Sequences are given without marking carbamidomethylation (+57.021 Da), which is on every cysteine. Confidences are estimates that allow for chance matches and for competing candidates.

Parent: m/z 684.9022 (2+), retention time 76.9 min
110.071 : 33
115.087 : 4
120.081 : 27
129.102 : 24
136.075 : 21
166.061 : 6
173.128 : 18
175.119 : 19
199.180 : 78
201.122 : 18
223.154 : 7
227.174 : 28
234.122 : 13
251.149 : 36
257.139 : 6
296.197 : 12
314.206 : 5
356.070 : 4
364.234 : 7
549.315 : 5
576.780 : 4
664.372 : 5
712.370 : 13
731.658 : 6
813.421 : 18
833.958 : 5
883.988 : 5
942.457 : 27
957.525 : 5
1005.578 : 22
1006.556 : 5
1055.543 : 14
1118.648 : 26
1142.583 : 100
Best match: LHLDLLYNVLR
Confidence: 90%
Lower-ranked matches: none
Mods: none; Calculated monoisotopic mass: 1367.7925 Da; Cleavages seen: 4 of 10; Organism: Mus musculus; Order taken from the database: L1-H2, D4-L6, Y7-L10
Annotated peaks:
m/z 175.12: y1
m/z 664.37: y5
m/z 1005.58: y8
m/z 1118.65: y9
m/z 251.15: b2
m/z 364.23: b3
m/z 223.15: a2
m/z 110.07: imm. H
m/z 136.08: imm. Y

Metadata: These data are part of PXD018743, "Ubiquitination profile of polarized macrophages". Sample species: Mus musculus. Experimental condition: material: macrophages; treatment: lipopolysaccharide; extract: K-ε-GG ubiquitin remnant peptide enrichment. The enzyme used for digestion was trypsin. Which instrument and fragmentation? Q Exactive and HCD.